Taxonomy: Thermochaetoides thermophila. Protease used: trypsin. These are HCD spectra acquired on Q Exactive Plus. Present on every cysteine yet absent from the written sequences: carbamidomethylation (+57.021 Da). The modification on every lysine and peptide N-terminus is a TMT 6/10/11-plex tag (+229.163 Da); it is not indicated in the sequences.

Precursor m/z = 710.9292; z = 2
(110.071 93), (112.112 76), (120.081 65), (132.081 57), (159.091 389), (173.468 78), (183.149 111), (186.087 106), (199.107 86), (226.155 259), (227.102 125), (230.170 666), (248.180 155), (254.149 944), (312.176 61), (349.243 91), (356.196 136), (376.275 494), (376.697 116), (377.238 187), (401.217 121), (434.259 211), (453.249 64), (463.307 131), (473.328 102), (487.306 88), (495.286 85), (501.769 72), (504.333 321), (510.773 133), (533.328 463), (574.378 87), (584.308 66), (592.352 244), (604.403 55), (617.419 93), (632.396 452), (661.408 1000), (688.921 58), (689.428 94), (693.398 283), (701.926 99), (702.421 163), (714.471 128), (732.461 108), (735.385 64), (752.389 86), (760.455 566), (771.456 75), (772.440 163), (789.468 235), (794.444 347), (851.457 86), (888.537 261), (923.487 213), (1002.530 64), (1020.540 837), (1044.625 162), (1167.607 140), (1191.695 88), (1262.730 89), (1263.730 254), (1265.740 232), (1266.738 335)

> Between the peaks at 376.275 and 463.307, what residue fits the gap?
The two peaks differ by 87.032; this matches serine (S), residue mass 87.032.

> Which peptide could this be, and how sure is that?
  FGVVQPTSK: 99%

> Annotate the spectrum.
Imm-F	120.081
tag ion	230.170
a1	349.243
y1	376.275
b1	377.238
b2	434.259
y2	463.307
b3	533.328
a4	604.403
b4	632.396
y4	661.408
p-18^2	701.926
p-17^2	702.421
a5	732.461
b5	760.455
y5-18	771.456
y5-17	772.440
y5	789.468
y6	888.537
y8	1044.625

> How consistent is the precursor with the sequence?
By calculation the m/z is 710.9318, which means an error of -3.7 ppm.

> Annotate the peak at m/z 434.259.
The signal at m/z 434.259 is annotated b2: the first 2 residues (FG), charge 1+.

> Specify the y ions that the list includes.
y1, y2, y4, y5, y6 and y8.

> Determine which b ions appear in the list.
b1, b2, b3, b4 and b5.